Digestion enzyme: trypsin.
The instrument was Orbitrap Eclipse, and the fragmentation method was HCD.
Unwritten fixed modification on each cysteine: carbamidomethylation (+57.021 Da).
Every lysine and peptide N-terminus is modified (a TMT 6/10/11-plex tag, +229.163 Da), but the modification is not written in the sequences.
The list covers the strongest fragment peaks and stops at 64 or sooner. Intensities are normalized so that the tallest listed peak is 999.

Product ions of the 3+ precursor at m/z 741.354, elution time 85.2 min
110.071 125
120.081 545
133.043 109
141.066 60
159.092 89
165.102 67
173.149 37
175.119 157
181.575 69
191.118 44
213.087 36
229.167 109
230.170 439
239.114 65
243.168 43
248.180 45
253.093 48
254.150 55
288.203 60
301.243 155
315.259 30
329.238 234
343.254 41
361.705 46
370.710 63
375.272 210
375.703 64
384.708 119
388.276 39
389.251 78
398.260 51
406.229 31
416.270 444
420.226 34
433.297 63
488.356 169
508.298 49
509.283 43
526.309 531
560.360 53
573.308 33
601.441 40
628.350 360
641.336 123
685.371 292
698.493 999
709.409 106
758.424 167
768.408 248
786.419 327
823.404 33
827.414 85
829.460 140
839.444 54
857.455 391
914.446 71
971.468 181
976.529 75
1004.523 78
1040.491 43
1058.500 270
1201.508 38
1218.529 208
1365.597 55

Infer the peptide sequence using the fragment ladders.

The precursor ion at m/z 741.354 carries charge 3+, so its neutral mass is 2221.040 Da.

Reading from the C-terminal end, the y series starts at water plus a proton (19.018):
y1 175.119: +156.101 = R
y2 288.203: +113.084 = L/I
y3 389.251: +101.048 = T
y4 526.309: +137.058 = H
y5 641.336: +115.027 = D
y6 827.414: +186.078 = W
y7 914.446: +87.032 = S
y8 971.468: +57.022 = G
y9 1058.500: +87.032 = S
y10 1218.529: +160.029 = C(+57.02)
y11 1365.597: +147.068 = F
Gap between the last y ion and the whole peptide (MH+): 856.45 = residues not identified by this step

b ions: N-terminus first, starting mass one proton (1.007):
b1 329.238: +328.231 = V with the terminal +229.16
b2 416.270: +87.032 = S
b4 628.350: +212.080 = a gap that could be D + P
b5 685.371: +57.021 = G
b6 786.419: +101.048 = T
b7 857.455: +71.036 = A
b8 1004.523: +147.068 = F

Together the steps give VS<212.080>GTAFCSGSWDHTLR, with each open stretch written as its mass. L = Leu or Ile.

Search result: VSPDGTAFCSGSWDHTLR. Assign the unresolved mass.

- PD: calculated 212.080, observed 212.080
Total: 2221.043 Da calculated, 2221.040 Da from the precursor.

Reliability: high, 99%
Peaks accounted for:
110.07 → immonium H
120.08 → immonium F
133.04 → immonium C(cam)
159.09 → immonium W
175.12 → y1
213.09 → PD internal
230.17 → tag ion
239.11 → HT internal
253.09 → DH internal
288.20 → y2
301.24 → a1
329.24 → b1
388.28 → a2
389.25 → y3
398.26 → b2-H2O
416.27 → b2
508.30 → y4-H2O
509.28 → y4-NH3
526.31 → y4
628.35 → b4
641.34 → y5
685.37 → b5
758.42 → a6
768.41 → b6-H2O
786.42 → b6
827.41 → y6
829.46 → a7
839.44 → b7-H2O
857.46 → b7
914.45 → y7
971.47 → y8
976.53 → a8
1004.52 → b8
1040.49 → y9-H2O
1058.50 → y9
1201.51 → y10-NH3
1218.53 → y10
1365.60 → y11